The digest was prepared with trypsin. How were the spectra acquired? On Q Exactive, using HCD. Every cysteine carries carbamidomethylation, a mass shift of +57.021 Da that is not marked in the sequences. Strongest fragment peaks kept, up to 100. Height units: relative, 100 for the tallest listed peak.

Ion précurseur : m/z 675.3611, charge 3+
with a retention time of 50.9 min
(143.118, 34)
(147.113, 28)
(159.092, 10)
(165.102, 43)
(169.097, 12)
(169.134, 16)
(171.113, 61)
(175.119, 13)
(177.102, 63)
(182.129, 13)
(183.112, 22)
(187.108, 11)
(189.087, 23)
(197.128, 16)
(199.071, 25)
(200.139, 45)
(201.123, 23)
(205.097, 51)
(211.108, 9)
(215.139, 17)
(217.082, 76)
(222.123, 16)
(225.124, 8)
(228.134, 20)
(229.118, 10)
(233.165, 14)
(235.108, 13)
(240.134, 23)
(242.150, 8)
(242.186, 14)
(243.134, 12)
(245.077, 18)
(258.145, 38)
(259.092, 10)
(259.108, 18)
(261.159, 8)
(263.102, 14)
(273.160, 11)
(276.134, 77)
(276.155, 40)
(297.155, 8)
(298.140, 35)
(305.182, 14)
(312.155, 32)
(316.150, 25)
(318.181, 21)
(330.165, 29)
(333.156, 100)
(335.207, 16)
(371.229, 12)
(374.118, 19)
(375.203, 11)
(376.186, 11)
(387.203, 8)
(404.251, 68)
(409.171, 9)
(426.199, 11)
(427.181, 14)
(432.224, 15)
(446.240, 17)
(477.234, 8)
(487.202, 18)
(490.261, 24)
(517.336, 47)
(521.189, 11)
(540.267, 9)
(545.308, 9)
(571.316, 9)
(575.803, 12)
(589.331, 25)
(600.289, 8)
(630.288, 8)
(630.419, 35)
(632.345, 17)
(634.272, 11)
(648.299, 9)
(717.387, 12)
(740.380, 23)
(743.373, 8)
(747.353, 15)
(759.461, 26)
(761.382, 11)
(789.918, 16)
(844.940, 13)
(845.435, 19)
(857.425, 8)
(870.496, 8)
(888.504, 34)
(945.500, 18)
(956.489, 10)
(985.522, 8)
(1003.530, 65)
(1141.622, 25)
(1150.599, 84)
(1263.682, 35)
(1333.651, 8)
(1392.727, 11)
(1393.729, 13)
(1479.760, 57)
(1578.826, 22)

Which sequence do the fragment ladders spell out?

The precursor has m/z 675.3611 and charge 3+, which gives a neutral mass of 2023.061 Da.

Start at 19.018 (water plus a proton) and follow the y series from the C-terminus:
y1 147.113: +128.095 = K
y2 276.155: +129.042 = E
y3 404.251: +128.096 = K
y4 517.336: +113.085 = L/I
y5 630.419: +113.083 = L/I
y6 759.461: +129.042 = E
y7 888.504: +129.043 = E
y8 1003.530: +115.026 = D
y9 1150.599: +147.069 = F
y10 1263.682: +113.083 = L/I
y11 1392.727: +129.045 = E
y12 1479.760: +87.033 = S
y13 1578.826: +99.066 = V
Step from the final y ion to the whole peptide (MH+): 445.24 = an open gap

Reading the b ions from the N-terminus, with a proton (1.007) as the start:
b2 171.113: +170.106 = possibly A + V, or G + L/I
b3 318.181: +147.068 = F
b4 446.240: +128.059 = Q
b5 545.308: +99.068 = V
b6 632.345: +87.037 = S
b7 761.382: +129.037 = E

The steps fix <gap 170.106>FQVSELFDEELLKEK, where a mass stands for residues that they leave open. L is written for L/I.

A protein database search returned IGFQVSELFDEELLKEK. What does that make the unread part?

170.106: IG, 170.106 by calculation
Calculated mass 2023.051 Da; observed 2023.061 Da.

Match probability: 99%
Peak assignments: a2 at 143.118, y1 at 147.113, b2 at 171.113, y2-H2O at 258.145, y2 at 276.155, VSE-H2O internal at 298.140, SEL-H2O internal at 312.155, VSE internal at 316.150, b3 at 318.181, SEL internal at 330.165, GFQ internal at 333.156, y6-H2O^2 at 371.229, DEE internal at 374.118, FQV internal at 375.203, LFD internal at 376.186, y3 at 404.251, GFQV internal at 432.224, b4 at 446.240, SELF internal at 477.234, DEEL internal at 487.202, y4 at 517.336, FDEE internal at 521.189, b5 at 545.308, y9^2 at 575.803, y5 at 630.419, b6 at 632.345, y12^2 at 740.380, b7-H2O at 743.373, y6 at 759.461, b7 at 761.382, y13^2 at 789.918, y14-H2O^2 at 844.940, y14-NH3^2 at 845.435, y7-H2O at 870.496, y7 at 888.504, y8-H2O at 985.522, y8 at 1003.530, y9 at 1150.599, y10 at 1263.682, y11 at 1392.727, y11+i at 1393.729, y12 at 1479.760, y13 at 1578.826